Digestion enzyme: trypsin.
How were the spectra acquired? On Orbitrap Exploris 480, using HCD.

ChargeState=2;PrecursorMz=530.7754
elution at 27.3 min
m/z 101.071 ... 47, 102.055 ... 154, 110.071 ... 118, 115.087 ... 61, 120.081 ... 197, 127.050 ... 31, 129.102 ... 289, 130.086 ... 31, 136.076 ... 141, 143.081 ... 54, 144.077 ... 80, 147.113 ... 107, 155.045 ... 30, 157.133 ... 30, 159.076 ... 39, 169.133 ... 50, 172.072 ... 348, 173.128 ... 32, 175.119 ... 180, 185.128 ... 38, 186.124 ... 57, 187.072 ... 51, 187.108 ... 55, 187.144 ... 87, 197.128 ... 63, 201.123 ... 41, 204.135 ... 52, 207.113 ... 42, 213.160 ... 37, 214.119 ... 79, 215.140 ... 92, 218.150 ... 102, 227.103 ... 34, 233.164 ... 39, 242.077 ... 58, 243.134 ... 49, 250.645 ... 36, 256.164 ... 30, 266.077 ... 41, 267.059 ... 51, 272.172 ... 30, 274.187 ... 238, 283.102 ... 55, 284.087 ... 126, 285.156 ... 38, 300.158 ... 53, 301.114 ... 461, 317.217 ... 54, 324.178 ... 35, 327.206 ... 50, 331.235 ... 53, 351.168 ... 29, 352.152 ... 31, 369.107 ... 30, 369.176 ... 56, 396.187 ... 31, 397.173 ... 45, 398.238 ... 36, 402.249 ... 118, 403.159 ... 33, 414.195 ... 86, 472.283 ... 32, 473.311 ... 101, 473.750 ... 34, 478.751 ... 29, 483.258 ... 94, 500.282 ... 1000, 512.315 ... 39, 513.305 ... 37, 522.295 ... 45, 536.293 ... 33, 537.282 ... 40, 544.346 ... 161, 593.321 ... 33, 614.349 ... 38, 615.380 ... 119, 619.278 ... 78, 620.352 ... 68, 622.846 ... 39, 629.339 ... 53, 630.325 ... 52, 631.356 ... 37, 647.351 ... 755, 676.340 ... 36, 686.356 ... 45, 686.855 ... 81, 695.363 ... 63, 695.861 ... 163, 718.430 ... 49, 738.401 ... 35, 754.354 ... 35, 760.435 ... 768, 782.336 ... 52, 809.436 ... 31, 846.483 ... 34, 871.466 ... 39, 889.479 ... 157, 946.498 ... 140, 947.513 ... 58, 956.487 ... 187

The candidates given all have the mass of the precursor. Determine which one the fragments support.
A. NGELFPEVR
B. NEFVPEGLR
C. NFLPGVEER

Best fit: A
Totals of matched b and y ions: 13 for A, 3 for B and 4 for C.

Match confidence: confident
Fragment assignments:
102.055	immonium E
120.081	immonium F
144.077	a2+
155.045	b2-NH3+
159.076	int. GE-CO
172.072	b2+
175.119	y1+
187.072	int. GE
227.103	int. PE
250.645	y4++
274.187	y2+
283.102	b3-H2O+
284.087	b3-NH3+
301.114	b3+
324.178	y5++
396.187	b4-H2O+
397.173	b4-NH3+
414.195	b4+
473.750	y8++
483.258	y4-NH3+
500.282	y4+
629.339	y5-H2O+
630.325	y5-NH3+
647.351	y5+
760.435	y6+
871.466	y7-H2O+
889.479	y7+
946.498	y8+
Likely co-fragmented peptide: ELGTHKPLNVNADLAAAALAK, charge 4, m/z 530.05; its peaks: y1+ 147.113, y2+ 218.150, b2+ 243.134, b3+ 300.158, y3+ 331.235, y5+ 473.311, y6+ 544.346, y7+ 615.380